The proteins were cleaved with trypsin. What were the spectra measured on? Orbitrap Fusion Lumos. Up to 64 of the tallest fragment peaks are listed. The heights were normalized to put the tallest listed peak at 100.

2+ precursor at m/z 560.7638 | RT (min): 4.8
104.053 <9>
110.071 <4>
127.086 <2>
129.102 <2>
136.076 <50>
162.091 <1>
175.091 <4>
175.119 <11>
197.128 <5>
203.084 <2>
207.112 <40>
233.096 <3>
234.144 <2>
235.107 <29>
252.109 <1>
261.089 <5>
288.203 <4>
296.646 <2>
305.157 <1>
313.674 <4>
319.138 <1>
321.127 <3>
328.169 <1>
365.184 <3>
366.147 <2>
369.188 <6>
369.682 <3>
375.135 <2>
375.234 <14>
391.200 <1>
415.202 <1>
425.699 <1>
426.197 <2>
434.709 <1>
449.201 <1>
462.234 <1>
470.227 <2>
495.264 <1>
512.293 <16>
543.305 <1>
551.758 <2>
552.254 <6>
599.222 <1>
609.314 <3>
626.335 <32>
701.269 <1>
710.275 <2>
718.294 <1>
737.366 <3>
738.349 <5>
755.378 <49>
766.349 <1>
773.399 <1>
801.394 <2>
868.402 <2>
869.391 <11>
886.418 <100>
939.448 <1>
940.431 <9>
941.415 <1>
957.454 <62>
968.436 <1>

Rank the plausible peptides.
YAMENHSLR (prob. 99%)

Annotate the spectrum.
104.053 immonium M | 110.071 immonium H | 136.076 immonium Y | 175.091 AM-CO internal | 175.119 y1 | 203.084 AM internal | 207.112 a2 | 233.096 ME-CO internal | 235.107 b2 | 252.109 NH internal | 261.089 ME internal | 288.203 y2 | 305.157 y5-NH3^2 | 313.674 y5^2 | 366.147 b3 | 369.188 y6-H2O^2 | 369.682 y6-NH3^2 | 375.135 MEN internal | 375.234 y3 | 434.709 y7-H2O^2 | 470.227 y8-H2O^2 | 495.264 y4-NH3 | 512.293 y4 | 551.758 prec-H2O^2 | 552.254 prec-NH3^2 | 609.314 y5-NH3 | 626.335 y5 | 737.366 y6-H2O | 738.349 y6-NH3 | 755.378 y6 | 868.402 y7-H2O | 869.391 y7-NH3 | 886.418 y7 | 939.448 y8-H2O | 940.431 y8-NH3 | 957.454 y8

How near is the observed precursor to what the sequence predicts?
Using the theoretical m/z of 560.7638, one obtains an error of -0.1 ppm.

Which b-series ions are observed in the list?
b2 and b3.

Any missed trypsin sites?
No, none.

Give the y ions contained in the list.
y1, y2, y3, y4, y5, y6, y7 and y8.